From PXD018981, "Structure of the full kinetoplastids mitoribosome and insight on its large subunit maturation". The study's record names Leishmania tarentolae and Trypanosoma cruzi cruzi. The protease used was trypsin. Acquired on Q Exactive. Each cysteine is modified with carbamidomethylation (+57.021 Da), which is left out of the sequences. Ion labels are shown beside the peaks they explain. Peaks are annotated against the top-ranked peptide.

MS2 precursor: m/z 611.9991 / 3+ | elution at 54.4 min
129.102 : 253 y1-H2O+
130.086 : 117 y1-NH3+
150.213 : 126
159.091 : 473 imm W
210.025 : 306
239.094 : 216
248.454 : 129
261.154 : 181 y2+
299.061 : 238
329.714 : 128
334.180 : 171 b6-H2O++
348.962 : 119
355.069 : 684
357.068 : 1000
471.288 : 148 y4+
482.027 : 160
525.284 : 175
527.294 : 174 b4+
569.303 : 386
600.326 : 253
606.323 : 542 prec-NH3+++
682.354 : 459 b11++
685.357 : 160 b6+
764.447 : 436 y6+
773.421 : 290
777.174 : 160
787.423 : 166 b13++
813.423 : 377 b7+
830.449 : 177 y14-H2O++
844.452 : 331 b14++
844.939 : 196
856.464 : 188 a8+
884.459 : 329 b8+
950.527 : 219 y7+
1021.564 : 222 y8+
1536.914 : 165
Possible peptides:
  RLQETGQAWHRPINK 99%
PTMs: none
Formula: C80H128N28O22
Calculated monoisotopic mass: 1832.9758 Da
Precursor mass error: -0.2 ppm
Explained intensity: 52%
Measured neutral mass: 1832.975 Da
Order taken from the database: R1-E4, T5-G6, H10-R11, P12-I13